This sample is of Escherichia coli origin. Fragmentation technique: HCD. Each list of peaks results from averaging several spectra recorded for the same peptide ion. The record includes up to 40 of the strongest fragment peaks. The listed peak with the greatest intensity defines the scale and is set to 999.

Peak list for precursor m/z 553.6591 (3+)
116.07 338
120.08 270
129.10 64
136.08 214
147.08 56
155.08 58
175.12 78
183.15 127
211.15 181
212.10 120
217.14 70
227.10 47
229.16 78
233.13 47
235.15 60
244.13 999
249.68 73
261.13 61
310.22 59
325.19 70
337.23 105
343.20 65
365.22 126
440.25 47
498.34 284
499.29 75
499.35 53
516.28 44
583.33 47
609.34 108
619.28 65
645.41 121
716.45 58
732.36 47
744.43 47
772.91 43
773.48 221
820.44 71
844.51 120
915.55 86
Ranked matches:
1) LGYVTPLAAGAFPLIR | probable
Elemental formula: C80H127N19O19 | Calculated mass: 1657.9556 Da | Explained intensity: 34% | Bond coverage: 7 of 15 | Residues the ladder does not order: L1-L7, P13-I15
Fragment assignments: {"imm(F)": 120.08, "imm(Y)": 136.08, "y1": 175.12, "y4++": 249.68, "y4": 498.34, "y4 13C": 499.35, "b5-H2O": 516.28, "y5": 645.41, "y6": 716.45, "b7": 744.43, "y7": 773.48, "y8": 844.51, "y9": 915.55}